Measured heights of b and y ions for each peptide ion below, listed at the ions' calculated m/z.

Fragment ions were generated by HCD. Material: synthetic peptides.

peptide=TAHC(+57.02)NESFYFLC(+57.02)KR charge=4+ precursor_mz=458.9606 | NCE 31
173.09: 4 <b2>
175.12: 30 <y1>
232.13: 1 <y3²⁺>
288.67: 8 <y4²⁺>
292.62: 3 <b5²⁺>
303.21: 10 <y2>
310.15: 14 <b3>
357.14: 5 <b6²⁺>
362.20: 36 <y5²⁺>
400.65: 3 <b7²⁺>
443.73: 61 <y6²⁺>
463.24: 63 <y3>
470.18: 8 <b4>
517.27: 33 <y7²⁺>
554.25: 1 <y12³⁺>
560.78: 26 <y8²⁺>
576.33: 89 <y4>
584.22: 18 <b5>
625.31: 2 <y9²⁺>
713.27: 8 <b6>
723.40: 100 <y5>
762.34: 3 <y11²⁺>
800.30: 4 <b7>
886.46: 45 <y6>
947.37: 1 <b8>
1033.53: 3 <y7>
1120.56: 1 <y8>

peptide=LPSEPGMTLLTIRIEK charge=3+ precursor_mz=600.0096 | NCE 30
147.11: 9 <y1>
211.14: 12 <b2>
276.16: 2 <y2>
298.18: 3 <b3>
329.72: 1 <y5²⁺>
380.24: 4 <y6²⁺>
389.24: 2 <y3>
427.22: 9 <b4>
436.78: 8 <y7²⁺>
493.32: 2 <y8²⁺>
543.85: 3 <y9²⁺>
545.34: 5 <y4>
581.29: 3 <b6>
609.37: 1 <y10²⁺>
637.88: 5 <y11²⁺>
658.42: 10 <y5>
686.41: 100 <y12²⁺>
705.39: 2 <b13²⁺>
712.33: 4 <b7>
750.93: 11 <y13²⁺>
759.47: 40 <y6>
761.94: 1 <b14²⁺>
794.44: 42 <y14²⁺>
813.38: 13 <b8>
826.46: 3 <b15²⁺>
842.97: 28 <y15²⁺>
872.56: 28 <y7>
926.47: 6 <b9>
985.64: 8 <y8>
1086.69: 6 <y9>
1371.80: 4 <y12>

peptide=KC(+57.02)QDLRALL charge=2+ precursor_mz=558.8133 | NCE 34
132.10: 15 <y1>
245.19: 8 <y2>
289.13: 30 <b2>
316.22: 1 <y3>
401.21: 15 <b6²⁺>
417.19: 4 <b3>
436.72: 17 <b7²⁺>
472.32: 18 <y4>
493.27: 31 <b8²⁺>
494.77: 9 <y8²⁺>
532.22: 22 <b4>
585.41: 89 <y5>
645.30: 2 <b5>
700.44: 25 <y6>
801.40: 1 <b6>
828.49: 54 <y7>
985.52: 2 <b8>
988.52: 100 <y8>